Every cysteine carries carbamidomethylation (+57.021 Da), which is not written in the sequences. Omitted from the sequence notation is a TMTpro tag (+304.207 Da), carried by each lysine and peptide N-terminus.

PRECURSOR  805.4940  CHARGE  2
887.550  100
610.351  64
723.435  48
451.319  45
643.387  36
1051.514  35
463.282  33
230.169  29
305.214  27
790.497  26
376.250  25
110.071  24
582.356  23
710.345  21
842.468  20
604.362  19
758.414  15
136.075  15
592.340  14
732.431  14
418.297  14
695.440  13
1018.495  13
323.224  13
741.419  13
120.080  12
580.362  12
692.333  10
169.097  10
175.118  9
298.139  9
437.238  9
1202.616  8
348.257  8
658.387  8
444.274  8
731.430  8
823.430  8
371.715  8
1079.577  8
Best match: ASFIPPLEK
Conf.: high, 99%
Alternatives: none close
PTMs: only the fixed ones
Monoisotopic mass: 1608.9736 Da
Mass error: -0.1 ppm
Matched intensity: 56%
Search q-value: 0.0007
Organism: Bos taurus
Stretches of unproven order: P6-L7
Fragment annotation: 451.319 -> y1 +K, 580.362 -> y2 +E, 790.497 -> y4 +PL, 887.550 -> y5 +P, 444.274 -> y5²⁺, 376.250 -> b1 +A, 463.282 -> b2 +S, 610.351 -> b3 +F, 723.435 -> b4 +I, 592.340 -> b3-H2O, 348.257 -> a1, 582.356 -> a3, 695.440 -> a4, 437.238 -> PPLE internal, 120.080 -> immonium F, 305.214 -> whole tag

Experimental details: The sample comes from Mus musculus. Recorded for this sample: material: chondrocytes; extract: total protein (unenriched); fraction: 03. Proteins were digested with trypsin. Analysis was carried out on Orbitrap Fusion Lumos.